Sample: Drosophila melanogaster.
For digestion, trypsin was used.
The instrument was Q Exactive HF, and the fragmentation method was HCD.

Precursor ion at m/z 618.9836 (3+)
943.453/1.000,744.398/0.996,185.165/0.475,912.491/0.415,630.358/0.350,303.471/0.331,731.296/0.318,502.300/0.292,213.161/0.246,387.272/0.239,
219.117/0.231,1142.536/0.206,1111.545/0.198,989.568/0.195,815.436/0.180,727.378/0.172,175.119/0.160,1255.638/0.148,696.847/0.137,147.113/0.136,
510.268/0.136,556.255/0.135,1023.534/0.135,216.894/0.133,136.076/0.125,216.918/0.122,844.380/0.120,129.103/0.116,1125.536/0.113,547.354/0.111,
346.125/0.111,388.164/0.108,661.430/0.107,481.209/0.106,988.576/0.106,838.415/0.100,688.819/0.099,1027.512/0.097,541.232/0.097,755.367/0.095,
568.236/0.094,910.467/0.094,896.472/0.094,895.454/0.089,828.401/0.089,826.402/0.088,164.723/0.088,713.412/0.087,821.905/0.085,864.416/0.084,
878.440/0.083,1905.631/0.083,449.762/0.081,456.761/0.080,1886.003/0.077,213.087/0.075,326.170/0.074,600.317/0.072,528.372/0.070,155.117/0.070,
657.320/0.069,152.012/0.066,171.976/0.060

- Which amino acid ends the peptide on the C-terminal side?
  Arginine, written R.

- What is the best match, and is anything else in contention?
  VLYSHLDDPANQDIVR
ID confidence: 99%

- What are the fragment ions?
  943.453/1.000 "b8",744.398/0.996 "y6",185.165/0.475 "a2",912.491/0.415 "y8",630.358/0.350 "y5",303.471/0.331 "?",731.296/0.318 "?",502.300/0.292 "y4",213.161/0.246 "b2",387.272/0.239 "y3",
219.117/0.231 "?",1142.536/0.206 "y10",1111.545/0.198 "b10",989.568/0.195 "?",815.436/0.180 "y7",727.378/0.172 "y6-17",175.119/0.160 "y1",1255.638/0.148 "y11",696.847/0.137 "y12^2",147.113/0.136 "?",
510.268/0.136 "?",556.255/0.135 "?",1023.534/0.135 "?",216.894/0.133 "?",136.076/0.125 "imm Y",216.918/0.122 "?",844.380/0.120 "?",129.103/0.116 "?",1125.536/0.113 "?",547.354/0.111 "?",
346.125/0.111 "?",388.164/0.108 "internal YSH",661.430/0.107 "?",481.209/0.106 "internal HLDD",988.576/0.106 "?",838.415/0.100 "?",688.819/0.099 "?",1027.512/0.097 "y9",541.232/0.097 "?",755.367/0.095 "?",
568.236/0.094 "?",910.467/0.094 "?",896.472/0.094 "?",895.454/0.089 "y8-17",828.401/0.089 "?",826.402/0.088 "?",164.723/0.088 "?",713.412/0.087 "?",821.905/0.085 "y14^2",864.416/0.084 "?",
878.440/0.083 "y15^2",1905.631/0.083 "?",449.762/0.081 "?",456.761/0.080 "?",1886.003/0.077 "?",213.087/0.075 "internal DP",326.170/0.074 "?",600.317/0.072 "b5",528.372/0.070 "?",155.117/0.070 "?",
657.320/0.069 "?",152.012/0.066 "?",171.976/0.060 "?"

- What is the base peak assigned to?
  Ion b8 is the peak at m/z 943.453: the first 8 residues (VLYSHLDD), charge 1+.

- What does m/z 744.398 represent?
  m/z 744.398, ion y6, the last 6 residues (NQDIVR), charge 1+.

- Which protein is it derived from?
  Aconitate hydratase, mitochondrial (mAcon1, Q9VIE8), residues 76 to 91.